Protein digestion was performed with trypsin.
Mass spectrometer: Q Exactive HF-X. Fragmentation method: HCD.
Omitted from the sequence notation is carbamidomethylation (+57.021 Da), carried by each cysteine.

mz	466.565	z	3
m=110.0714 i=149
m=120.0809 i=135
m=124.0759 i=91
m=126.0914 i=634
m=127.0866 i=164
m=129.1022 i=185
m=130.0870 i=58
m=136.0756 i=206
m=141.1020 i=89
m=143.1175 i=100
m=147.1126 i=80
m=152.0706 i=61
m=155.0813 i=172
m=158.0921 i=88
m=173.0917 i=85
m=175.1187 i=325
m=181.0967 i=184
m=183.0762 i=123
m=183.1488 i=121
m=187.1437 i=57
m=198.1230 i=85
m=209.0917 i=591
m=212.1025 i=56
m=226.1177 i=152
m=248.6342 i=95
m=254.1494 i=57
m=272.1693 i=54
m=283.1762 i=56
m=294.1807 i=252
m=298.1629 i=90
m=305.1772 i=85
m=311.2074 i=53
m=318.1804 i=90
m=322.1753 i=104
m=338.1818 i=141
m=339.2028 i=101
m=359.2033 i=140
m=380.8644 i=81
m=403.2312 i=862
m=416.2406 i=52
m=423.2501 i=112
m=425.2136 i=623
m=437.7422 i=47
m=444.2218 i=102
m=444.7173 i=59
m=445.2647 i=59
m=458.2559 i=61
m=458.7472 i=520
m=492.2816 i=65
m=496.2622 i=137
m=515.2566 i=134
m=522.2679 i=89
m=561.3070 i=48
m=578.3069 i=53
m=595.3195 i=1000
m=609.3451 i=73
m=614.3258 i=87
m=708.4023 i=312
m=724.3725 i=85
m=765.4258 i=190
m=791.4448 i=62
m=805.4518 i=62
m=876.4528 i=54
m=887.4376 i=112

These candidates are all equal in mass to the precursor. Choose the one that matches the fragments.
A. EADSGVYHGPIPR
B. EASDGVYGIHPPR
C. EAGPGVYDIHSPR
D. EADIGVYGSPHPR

Pick C, EAGPGVYDIHSPR. Matched b and y fragment ions: 2 for A, 2 for B, 11 for C and 2 for D.

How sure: 99%
What each peak is: 110.0714 = Imm-H, 136.0756 = Imm-Y, 158.0921 = y1-NH3, 173.0917 = a2, 175.1187 = y1, 183.0762 = b2-H2O, 248.6342 = y4++, 272.1693 = y2, 305.1772 = y5++, 359.2033 = y3, 380.8644 = y10+++, 444.2218 = y7++, 496.2622 = y4, 522.2679 = y9++, 609.3451 = y5, 724.3725 = y6, 887.4376 = y7